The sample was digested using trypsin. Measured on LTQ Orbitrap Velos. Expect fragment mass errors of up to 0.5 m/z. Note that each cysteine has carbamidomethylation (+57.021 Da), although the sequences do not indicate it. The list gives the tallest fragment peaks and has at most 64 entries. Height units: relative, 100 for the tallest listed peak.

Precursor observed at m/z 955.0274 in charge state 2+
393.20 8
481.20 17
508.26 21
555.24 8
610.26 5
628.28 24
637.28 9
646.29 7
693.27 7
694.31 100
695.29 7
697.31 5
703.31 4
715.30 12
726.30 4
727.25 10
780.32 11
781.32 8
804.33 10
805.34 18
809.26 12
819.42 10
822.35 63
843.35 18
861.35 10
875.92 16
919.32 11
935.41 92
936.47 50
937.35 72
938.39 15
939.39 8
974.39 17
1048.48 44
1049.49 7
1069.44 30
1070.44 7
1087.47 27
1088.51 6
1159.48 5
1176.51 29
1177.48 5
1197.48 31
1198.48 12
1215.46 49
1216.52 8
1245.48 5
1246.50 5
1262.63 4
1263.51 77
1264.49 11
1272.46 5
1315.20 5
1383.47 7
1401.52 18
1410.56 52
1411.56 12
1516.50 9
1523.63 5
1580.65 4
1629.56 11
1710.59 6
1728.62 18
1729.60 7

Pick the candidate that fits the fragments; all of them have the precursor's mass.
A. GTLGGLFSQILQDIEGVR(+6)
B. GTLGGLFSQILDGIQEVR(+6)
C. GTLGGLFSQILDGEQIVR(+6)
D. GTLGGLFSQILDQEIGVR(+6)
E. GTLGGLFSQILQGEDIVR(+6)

E

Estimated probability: 99%
What each peak is:
- 393.20: y3
- 481.20: b6-H2O
- 508.26: y4
- 628.28: b7-H2O
- 637.28: y5
- 646.29: b7
- 694.31: y6
- 695.29: y6 iso1
- 715.30: b8-H2O
- 804.33: y7-H2O
- 805.34: y7-NH3
- 819.42: y15++
- 822.35: y7
- 843.35: b9-H2O
- 861.35: b9
- 875.92: y16++
- 935.41: y8
- 936.47: y8 iso1
- 974.39: b10
- 1048.48: y9
- 1049.49: y9 iso1
- 1069.44: b11-H2O
- 1087.47: b11
- 1088.51: b11 iso1
- 1159.48: y10-NH3
- 1176.51: y10
- 1177.48: y10 iso1
- 1197.48: b12-H2O
- 1215.46: b12
- 1216.52: b12 iso1
- 1245.48: y11-H2O
- 1246.50: y11-NH3
- 1263.51: y11
- 1264.49: y11 iso1
- 1272.46: b13
- 1383.47: b14-H2O
- 1401.52: b14
- 1410.56: y12
- 1411.56: y12 iso1
- 1516.50: b15
- 1523.63: y13
- 1580.65: y14
- 1629.56: b16
- 1710.59: b17-H2O
- 1728.62: b17
- 1729.60: b17 iso1